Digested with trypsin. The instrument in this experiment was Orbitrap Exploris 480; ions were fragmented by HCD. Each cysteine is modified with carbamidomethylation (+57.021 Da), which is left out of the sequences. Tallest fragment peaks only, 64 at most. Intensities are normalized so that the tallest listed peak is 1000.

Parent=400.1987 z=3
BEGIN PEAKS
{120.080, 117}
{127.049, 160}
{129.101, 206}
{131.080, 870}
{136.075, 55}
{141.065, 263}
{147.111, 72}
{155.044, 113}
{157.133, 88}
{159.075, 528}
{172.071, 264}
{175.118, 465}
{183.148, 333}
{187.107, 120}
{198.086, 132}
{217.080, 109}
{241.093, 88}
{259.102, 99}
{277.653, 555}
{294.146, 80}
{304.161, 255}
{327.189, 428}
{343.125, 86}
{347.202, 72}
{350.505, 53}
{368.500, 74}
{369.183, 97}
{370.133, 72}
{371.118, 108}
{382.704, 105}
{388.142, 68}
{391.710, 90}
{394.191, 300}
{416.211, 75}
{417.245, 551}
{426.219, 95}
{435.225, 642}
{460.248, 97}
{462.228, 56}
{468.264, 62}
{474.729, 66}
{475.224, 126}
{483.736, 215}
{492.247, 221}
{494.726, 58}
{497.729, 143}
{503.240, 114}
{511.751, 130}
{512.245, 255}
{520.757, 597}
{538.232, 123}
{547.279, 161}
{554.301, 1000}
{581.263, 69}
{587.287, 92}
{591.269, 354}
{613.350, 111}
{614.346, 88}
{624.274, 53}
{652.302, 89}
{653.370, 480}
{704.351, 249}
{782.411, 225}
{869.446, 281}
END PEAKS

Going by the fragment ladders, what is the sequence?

Precursor m/z 400.1987 at 3+ works out to 1197.574 Da neutral mass.

The y series goes from the C-terminus, and its starting value is water plus a proton (19.018):
y1 175.118: +156.100 = R
y2 304.161: +129.043 = E
y3 417.245: +113.084 = L/I
y4 554.301: +137.056 = H
y5 653.370: +99.069 = V
y6 782.411: +129.041 = E
y7 869.446: +87.035 = S
From the end of the y ladder to the whole peptide (MH+): 329.14 = a gap that this step does not resolve

Together the steps give [329.14 Da]SEVHLER, with each open stretch written as its mass. L = Leu or Ile.

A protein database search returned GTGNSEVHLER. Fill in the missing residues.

329.14: GTGN, 329.134 by calculation
Its calculated mass is 1197.574 Da, and the precursor gives 1197.574.

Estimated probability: 0.99
Fragment assignments: [(131.080, "a2"), (141.065, "b2-18"), (159.075, "b2"), (172.071, "internal-GN"), (175.118, "y1"), (198.086, "b3-18"), (217.080, "internal-SE"), (241.093, "internal-GNS-18"), (259.102, "internal-GNS"), (277.653, "y4^2"), (304.161, "y2"), (327.189, "y5^2"), (382.704, "y6-18^2"), (388.142, "internal-GNSE"), (391.710, "y6^2"), (394.191, "precursor-18^3"), (417.245, "y3"), (426.219, "y7-18^2"), (435.225, "y7^2"), (483.736, "y8-17^2"), (492.247, "y8^2"), (511.751, "y9-18^2"), (512.245, "y9-17^2"), (520.757, "y9^2"), (554.301, "y4"), (653.370, "y5"), (782.411, "y6"), (869.446, "y7")]